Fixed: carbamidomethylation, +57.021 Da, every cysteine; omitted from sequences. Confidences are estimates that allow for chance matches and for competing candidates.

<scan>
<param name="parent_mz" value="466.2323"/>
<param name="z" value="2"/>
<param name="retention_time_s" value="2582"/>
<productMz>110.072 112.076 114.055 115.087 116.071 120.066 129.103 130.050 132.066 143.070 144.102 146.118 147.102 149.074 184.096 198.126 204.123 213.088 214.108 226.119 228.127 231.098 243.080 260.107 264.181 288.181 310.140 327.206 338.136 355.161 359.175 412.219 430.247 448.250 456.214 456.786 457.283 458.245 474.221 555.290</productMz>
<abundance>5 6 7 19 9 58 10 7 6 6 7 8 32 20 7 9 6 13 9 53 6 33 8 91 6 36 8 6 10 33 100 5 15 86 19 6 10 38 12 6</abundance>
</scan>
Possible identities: {"MQVVPQET": "98%"}
Elemental formula: C39H66N10O14S; Theoretical neutral mass: 930.4481 Da; Precursor error: +2.1 ppm; Backbone bonds with an ion: 4 of 7; Source protein: Large neutral amino acids transporter small subunit 1 (SLC7A5, Q01650); Organism: Homo sapiens
Fragment annotation: 359.18 is b3, 260.11 is b2, 120.07 is y1, 226.12 is internal-PQ, 458.25 is b4, 231.10 is y2-18, 355.16 is internal-PQE, 456.21 is y4-18, 430.25 is a4, 474.22 is y4, 243.08 is b2-17, 327.21 is internal-QVV

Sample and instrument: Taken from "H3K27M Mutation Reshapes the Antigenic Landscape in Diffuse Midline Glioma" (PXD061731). The sample analysed here came from Homo sapiens. The sample: strain: BT245; material: cells; genotype: H3K27M knockout (mutant H3F3A allele disrupted); health: diffuse midline glioma, H3K27-altered; treatment: untreated; medium: tumour stem medium; extract: HLA class I immunoprecipitation (W6/32). The samples were not digested with a protease. The measurements used Orbitrap Exploris 480 as the mass spectrometer and HCD for fragmentation.